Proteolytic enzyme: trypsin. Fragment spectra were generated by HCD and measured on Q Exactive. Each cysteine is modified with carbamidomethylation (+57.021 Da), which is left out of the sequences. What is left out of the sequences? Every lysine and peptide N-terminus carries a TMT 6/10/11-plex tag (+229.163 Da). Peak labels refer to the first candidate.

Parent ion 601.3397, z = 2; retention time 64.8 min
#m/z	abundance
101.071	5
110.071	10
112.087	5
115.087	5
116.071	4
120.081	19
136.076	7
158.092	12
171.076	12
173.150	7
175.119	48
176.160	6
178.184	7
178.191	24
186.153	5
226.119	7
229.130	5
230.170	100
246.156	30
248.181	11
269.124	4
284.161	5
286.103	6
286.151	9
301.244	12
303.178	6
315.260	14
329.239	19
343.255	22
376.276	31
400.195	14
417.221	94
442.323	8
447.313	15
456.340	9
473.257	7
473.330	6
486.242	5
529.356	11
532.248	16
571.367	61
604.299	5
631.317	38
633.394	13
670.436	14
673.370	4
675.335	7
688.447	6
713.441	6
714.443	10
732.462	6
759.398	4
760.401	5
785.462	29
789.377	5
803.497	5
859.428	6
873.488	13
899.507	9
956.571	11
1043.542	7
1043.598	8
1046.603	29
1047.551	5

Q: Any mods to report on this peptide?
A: Yes, the peptide bears deamidation on N5.

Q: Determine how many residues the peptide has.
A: It has 8 residues.

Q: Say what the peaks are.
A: y1 = 175.119; y2 = 303.178; y3 = 417.221; y4 = 532.248; y5 = 631.317; y7 = 859.428; b1 = 343.255; b2 = 456.340; b3 = 571.367; b4 = 670.436; b5 = 785.462; b6 = 899.507; y1-NH3 = 158.092; y2-NH3 = 286.151; y3-NH3 = 400.195; a1 = 315.260; immonium Q = 101.071; immonium R-NH3 = 112.087; whole tag = 230.170

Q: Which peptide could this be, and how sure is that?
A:
1. LLDVN[Deamidated]NQR | 99%

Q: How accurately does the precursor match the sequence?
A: The theoretical m/z is 601.3405, which gives an error of -1.4 ppm.

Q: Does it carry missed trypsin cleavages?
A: It has none.

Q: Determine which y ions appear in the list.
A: y1, y2, y3, y4, y5 and y7.

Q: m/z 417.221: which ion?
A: What appears at m/z 417.221 is y3, namely the last 3 residues (NQR), charge 1+.